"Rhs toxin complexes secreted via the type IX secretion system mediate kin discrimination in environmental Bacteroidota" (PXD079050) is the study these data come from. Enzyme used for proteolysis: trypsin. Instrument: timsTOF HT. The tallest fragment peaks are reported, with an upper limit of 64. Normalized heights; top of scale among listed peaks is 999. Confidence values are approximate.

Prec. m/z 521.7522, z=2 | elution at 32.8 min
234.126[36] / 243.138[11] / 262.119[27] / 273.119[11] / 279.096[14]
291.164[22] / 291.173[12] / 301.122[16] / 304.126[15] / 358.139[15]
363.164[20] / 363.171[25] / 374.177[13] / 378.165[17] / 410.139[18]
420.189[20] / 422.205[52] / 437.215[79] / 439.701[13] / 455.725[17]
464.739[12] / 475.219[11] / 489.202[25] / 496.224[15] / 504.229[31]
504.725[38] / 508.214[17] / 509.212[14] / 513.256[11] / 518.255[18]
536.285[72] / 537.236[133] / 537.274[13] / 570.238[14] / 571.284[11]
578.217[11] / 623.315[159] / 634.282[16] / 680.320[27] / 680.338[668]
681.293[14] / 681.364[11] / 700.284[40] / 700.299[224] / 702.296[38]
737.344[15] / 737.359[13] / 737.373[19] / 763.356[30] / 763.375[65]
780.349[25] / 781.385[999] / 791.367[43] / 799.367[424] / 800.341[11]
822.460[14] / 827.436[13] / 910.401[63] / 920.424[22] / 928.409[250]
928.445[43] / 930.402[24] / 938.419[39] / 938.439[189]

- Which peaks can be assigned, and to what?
  a2+ (234.126) | b2+ (262.119) | y2-NH3+ (273.119) | b3+ (363.164) | b4+ (420.189) | y3+ (437.215) | y8-H2O++ (455.725) | y4+ (536.285) | y5+ (623.315) | y6+ (680.338) | y7-H2O+ (763.375) | y7+ (781.385) | y8+ (928.445)

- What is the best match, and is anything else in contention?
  {"NFTGSVFDR": 0.99}

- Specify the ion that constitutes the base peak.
  At m/z 781.385 the ion is y7+, which denotes the last 7 residues (TGSVFDR), charge 1+.

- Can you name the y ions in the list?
  y3, y4, y5, y6, y7 and y8.